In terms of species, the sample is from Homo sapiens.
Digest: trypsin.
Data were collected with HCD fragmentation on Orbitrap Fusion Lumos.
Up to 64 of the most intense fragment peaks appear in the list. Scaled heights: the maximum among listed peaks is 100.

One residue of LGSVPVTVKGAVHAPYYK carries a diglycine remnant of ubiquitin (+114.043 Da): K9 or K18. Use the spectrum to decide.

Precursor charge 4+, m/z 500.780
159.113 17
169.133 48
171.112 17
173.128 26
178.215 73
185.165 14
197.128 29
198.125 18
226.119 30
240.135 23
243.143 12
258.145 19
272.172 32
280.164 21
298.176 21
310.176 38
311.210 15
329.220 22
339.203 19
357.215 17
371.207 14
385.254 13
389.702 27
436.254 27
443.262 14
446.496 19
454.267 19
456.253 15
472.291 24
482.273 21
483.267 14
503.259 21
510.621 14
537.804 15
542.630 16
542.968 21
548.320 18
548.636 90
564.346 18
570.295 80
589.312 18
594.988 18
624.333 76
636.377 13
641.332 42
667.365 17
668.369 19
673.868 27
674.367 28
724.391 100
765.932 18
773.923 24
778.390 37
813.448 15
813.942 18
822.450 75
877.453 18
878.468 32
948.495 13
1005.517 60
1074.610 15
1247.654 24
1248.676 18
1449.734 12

A fit to y(4) at 570.295, y(5) at 641.332 and y(9) at 1005.517 is obtained with K9 and not with K18. K9 carries the modification: LGSVPVTVK[GG]GAVHAPYYK.

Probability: 99%
Marked peaks:
169.133: int. VP-CO
171.112: b(2)
197.128: int. VP
240.135: b(3)-H2O
258.145: b(3)
280.164: int. PVT-H2O
298.176: int. PVT
310.176: y(2)
329.220: a(4)
339.203: b(4)-H2O
357.215: b(4)
371.207: int. K[GG]GA
389.702: y(6)++
436.254: b(5)-H2O
443.262: int. TVK[GG]
454.267: b(5)
483.267: y(12)+++
503.259: y(9)++
548.636: y(14)+++
570.295: y(4)
624.333: y(10)++
636.377: b(7)-H2O
641.332: y(5)
673.868: y(11)++
674.367: y(11)++ iso1
724.391: y(12)++
773.923: y(13)++
778.390: y(6)
813.448: y(14)-H2O++
813.942: y(14)-NH3++
822.450: y(14)++
877.453: y(7)
948.495: y(8)
1005.517: y(9)
1247.654: y(10)